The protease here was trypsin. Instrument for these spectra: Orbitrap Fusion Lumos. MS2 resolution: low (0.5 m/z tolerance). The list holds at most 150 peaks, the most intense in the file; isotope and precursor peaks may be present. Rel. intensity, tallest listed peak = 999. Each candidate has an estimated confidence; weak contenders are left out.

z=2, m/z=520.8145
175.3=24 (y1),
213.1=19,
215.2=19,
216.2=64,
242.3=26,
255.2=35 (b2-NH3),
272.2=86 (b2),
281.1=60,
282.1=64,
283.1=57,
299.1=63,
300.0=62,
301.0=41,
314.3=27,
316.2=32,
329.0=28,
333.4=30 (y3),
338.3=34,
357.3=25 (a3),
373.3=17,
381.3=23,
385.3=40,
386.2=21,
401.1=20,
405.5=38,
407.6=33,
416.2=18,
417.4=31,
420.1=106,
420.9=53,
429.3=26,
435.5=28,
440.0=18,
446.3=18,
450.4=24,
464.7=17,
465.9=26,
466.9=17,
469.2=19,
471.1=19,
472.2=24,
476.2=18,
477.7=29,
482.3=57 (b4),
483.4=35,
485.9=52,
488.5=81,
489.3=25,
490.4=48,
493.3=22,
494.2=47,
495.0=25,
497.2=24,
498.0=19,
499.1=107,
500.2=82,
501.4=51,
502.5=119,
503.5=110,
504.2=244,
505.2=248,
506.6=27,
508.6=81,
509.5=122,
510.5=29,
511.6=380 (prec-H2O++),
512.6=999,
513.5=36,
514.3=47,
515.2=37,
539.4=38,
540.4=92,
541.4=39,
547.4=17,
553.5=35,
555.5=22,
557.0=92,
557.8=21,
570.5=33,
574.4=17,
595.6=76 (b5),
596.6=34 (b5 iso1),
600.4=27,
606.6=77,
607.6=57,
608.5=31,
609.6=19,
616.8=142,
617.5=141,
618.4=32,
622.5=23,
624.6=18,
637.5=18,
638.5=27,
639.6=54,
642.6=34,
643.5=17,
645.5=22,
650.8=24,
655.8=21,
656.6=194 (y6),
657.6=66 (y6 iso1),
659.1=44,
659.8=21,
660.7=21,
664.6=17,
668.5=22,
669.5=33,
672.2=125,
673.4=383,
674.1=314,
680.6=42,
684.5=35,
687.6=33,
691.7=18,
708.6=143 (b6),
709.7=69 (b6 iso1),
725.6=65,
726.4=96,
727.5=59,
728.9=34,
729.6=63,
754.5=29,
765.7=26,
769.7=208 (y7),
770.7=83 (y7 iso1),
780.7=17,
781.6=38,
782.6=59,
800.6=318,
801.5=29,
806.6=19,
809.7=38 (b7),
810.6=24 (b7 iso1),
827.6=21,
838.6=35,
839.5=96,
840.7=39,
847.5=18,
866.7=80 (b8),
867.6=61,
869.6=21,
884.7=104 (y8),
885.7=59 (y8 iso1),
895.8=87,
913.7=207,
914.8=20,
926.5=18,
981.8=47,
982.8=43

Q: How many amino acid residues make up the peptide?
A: The peptide has 9 residues.

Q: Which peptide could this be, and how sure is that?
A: RDIPLITGR
Certainty: 99%

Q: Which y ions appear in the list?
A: y1, y3, y6, y7 and y8.

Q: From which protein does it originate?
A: Cytochrome b559 subunit alpha (psbE, C7B2G7), residues 61 to 69.